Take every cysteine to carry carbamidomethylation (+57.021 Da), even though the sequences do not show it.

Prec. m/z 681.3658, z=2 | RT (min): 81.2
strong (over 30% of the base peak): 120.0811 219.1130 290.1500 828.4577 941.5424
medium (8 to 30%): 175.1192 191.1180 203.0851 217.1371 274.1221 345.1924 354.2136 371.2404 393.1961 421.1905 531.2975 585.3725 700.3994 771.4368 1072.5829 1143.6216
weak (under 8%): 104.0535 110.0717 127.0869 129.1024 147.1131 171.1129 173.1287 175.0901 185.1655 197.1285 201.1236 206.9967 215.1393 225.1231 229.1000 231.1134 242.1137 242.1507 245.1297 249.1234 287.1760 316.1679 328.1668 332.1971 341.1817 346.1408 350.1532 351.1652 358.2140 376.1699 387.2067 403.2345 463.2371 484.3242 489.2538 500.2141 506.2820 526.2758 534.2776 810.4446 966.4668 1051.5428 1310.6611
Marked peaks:
175.12,y1
371.24,y3
484.32,y4
585.37,y5
700.40,y6
771.44,y7
828.46,y8
941.54,y9
1072.58,y10
1143.62,y11
219.11,b2
290.15,b3
421.19,b4
534.28,b5
354.21,y3-NH3
810.44,y8-H2O
191.12,a2
393.20,a4
506.28,a5
171.11,IG internal
175.09,AM-CO internal
197.13,PV internal
203.09,AM internal
215.14,TL internal
217.14,MI-CO internal
242.15,IGA internal
245.13,MI internal
274.12,AAM internal
316.17,AMI internal
387.21,AAMI internal
104.05,M immonium
120.08,F immonium
Possible peptides: {"FAAMIGADTLPVR": "99%"}
Error: -0.2 ppm
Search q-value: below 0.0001
Residues the ladder does not order: F1-A2, P11-V12

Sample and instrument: The biological source of the sample is Paracoccus denitrificans PD1222. Mid-exponential cells in minimal medium with succinate or glycolate; SDS lysis with heat and sonication, TCEP reduction, iodoacetamide alkylation, SP3 cleanup, trypsin digestion, C18 desalting; LC-MS/MS on Q Exactive. Sample conditions: strain: PD1222; material: cells; time: mid-exponential phase; extract: SDS lysate, tryptic peptides (SP3). The proteins underwent trypsin digestion. The instrument in this experiment was Q Exactive.